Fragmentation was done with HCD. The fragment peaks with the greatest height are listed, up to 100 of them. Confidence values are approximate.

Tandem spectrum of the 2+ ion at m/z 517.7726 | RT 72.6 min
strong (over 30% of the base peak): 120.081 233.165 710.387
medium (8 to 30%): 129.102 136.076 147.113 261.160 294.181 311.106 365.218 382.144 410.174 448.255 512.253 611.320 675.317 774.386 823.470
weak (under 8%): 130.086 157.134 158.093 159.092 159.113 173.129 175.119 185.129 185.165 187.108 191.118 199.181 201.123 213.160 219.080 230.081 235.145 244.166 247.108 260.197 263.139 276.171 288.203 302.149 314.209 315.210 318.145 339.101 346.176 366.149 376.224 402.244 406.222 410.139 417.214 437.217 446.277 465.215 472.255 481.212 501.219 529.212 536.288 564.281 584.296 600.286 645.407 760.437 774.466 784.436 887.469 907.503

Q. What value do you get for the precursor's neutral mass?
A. Mass (neutral) 1033.531 Da, computed as (m/z − 1.00728) × 2.

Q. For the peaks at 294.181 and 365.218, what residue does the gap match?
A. The observed gap, 71.037, agrees with the residue mass of alanine (A), 71.037.

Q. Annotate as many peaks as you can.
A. 147.113 [y_1], 294.181 [y_2], 365.218 [y_3], 512.253 [y_4], 675.317 [y_5], 774.386 [y_6], 887.469 [y_7], 261.160 [b_2], 129.102 [y_1-H2O], 130.086 [y_1-NH3], 276.171 [y_2-H2O], 448.255 [y_4-CH4SO], 611.320 [y_5-CH4SO], 710.387 [y_6-CH4SO], 823.470 [y_7-CH4SO], 233.165 [a_2], 185.165 [internal LV-CO], 213.160 [internal LV], 219.080 [internal M[+15.9949]A], 235.145 [internal VY-CO], 263.139 [internal VY], 311.106 [internal YM[+15.9949]], 366.149 [internal M[+15.9949]AF], 376.224 [internal LVY], 382.144 [internal YM[+15.9949]A], 410.174 [internal VYM[+15.9949]], 481.212 [internal VYM[+15.9949]A], 529.212 [internal YM[+15.9949]AF], 120.081 [immonium F], 136.076 [immonium Y]

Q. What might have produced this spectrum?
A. {"FLVYM[+15.9949]AFK": "very strong"}